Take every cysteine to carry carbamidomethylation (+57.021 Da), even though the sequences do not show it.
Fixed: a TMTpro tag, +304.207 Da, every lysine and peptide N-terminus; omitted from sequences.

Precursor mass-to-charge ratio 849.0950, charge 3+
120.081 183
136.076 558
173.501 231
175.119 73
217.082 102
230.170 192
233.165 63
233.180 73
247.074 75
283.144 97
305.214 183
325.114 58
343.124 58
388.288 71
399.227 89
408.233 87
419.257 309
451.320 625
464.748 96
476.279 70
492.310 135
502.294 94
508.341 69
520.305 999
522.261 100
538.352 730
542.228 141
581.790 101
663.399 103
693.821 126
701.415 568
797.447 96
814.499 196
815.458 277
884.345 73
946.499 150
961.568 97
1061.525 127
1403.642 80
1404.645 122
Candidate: NTPPTMDTDGSYFLYSK [0.99]
Precursor mass error: -2.8 ppm
Share of listed intensity explained: 76%
Backbone bonds with an ion: 10 of 16
Precursor neutral mass: 2544.263 Da
Residues whose order the peaks leave open: P3-T5, T8-Y12
Peak identities:
451.320  y(1)
538.352  y(2)
701.415  y(3)
814.499  y(4)
961.568  y(5)
419.257  b(1)
520.305  b(2)
815.458  b(5)
946.499  b(6)
1061.525  b(7)
502.294  b(2)-H2O
797.447  b(5)-H2O
1403.642  b(11)-H2O
492.310  a(2)
217.082  int(DT)
247.074  int(MD)
542.228  int(PPTMD)
120.081  imm F
136.076  imm Y
305.214  intact tag
1404.645  b(11)-H2O isotope

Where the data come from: The material is from Rattus norvegicus. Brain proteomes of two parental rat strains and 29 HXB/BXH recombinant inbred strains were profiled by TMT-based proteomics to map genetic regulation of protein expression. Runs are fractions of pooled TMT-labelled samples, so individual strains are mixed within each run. The sample: material: whole brain. Digestion of the proteins employed trypsin. Mass spectrometer: Orbitrap Fusion. Fragmentation method: HCD.